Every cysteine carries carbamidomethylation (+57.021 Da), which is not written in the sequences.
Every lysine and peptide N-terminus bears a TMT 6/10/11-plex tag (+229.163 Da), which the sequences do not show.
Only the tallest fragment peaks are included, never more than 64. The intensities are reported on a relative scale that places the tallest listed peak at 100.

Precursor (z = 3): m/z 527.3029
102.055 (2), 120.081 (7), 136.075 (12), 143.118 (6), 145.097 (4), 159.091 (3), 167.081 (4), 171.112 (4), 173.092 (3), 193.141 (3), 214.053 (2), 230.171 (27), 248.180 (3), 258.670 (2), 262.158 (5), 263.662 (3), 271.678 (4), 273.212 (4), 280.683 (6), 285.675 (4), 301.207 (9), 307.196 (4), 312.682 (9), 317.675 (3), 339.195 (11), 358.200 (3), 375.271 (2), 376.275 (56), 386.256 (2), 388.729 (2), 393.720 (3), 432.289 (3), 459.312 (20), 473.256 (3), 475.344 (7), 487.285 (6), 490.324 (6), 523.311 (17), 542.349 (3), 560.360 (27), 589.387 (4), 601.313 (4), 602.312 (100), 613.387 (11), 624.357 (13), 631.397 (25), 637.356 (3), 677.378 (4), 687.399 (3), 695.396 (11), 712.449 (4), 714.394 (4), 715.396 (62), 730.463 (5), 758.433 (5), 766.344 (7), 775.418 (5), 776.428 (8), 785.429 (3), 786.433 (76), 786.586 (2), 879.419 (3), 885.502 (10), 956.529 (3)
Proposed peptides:
#1 AWDIAVATM(ox)K | 99%
Modifications: oxidation on M9
Monoisotopic mass: 1578.8845 Da
Precursor error: +1.5 ppm
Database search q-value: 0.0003
Measured neutral mass: 1578.887 Da
Marked peaks:
- internal AV-CO, 143.118
- internal AT-CO, 145.097
- imm. W, 159.091
- internal AV, 171.112
- internal AT, 173.092
- tag ion, 230.171
- y2²⁺, 262.158
- a1, 273.212
- y3-CH4SO²⁺, 280.683
- b1, 301.207
- y3²⁺, 312.682
- y4-H2O²⁺, 339.195
- y1, 376.275
- y5-H2O²⁺, 388.729
- y2-CH4SO, 459.312
- b2, 487.285
- y2, 523.311
- y3-CH4SO, 560.360
- b3, 602.312
- y3, 624.357
- y4-CH4SO, 631.397
- y4-H2O, 677.378
- a4, 687.399
- y4, 695.396
- b4, 715.396
- y5-CH4SO, 730.463
- b5, 786.433
- b6, 885.502
- b7, 956.529

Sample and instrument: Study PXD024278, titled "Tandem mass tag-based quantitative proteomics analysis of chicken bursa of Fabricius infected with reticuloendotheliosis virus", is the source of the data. The sample is from Gallus gallus. Proteins were cut into peptides with trypsin. Setup: Q Exactive Plus, HCD.